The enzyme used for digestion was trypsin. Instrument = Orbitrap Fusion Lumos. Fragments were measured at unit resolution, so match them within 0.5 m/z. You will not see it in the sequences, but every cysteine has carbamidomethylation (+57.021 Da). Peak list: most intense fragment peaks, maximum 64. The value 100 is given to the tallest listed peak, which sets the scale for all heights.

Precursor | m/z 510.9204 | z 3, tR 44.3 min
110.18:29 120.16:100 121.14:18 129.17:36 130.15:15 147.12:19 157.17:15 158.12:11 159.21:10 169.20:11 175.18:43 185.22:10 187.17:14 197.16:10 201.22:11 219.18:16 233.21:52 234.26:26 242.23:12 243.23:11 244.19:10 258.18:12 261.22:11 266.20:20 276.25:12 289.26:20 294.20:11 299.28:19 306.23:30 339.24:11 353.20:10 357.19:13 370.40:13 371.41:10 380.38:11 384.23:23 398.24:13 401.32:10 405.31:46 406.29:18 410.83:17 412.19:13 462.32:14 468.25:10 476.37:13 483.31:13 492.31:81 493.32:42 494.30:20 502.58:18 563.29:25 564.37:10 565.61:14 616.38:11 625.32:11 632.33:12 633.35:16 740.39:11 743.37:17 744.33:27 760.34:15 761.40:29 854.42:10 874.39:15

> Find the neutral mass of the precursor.
First m/z − 1.00728, then × 3: 1529.739 Da.

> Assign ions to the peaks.
110.18	imm(H)
120.16	imm(F)
157.17	y1-H2O
175.18	y1
219.18	a2
306.23	y2
339.24	y6++
384.23	b3
405.31	y3
492.31	y4
563.29	y5
564.37	y5 isotope
625.32	b5
740.39	b6
854.42	b7

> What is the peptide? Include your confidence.
FVHQLDNNASVMR
Reliability: near certain
Other possibilities: nothing close

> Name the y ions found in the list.
y1, y2, y3, y4, y5 and y6.

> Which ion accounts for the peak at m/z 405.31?
That's y3 at m/z 405.31, in other words the last 3 residues (VMR), charge 1+.

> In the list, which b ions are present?
b3, b5, b6 and b7.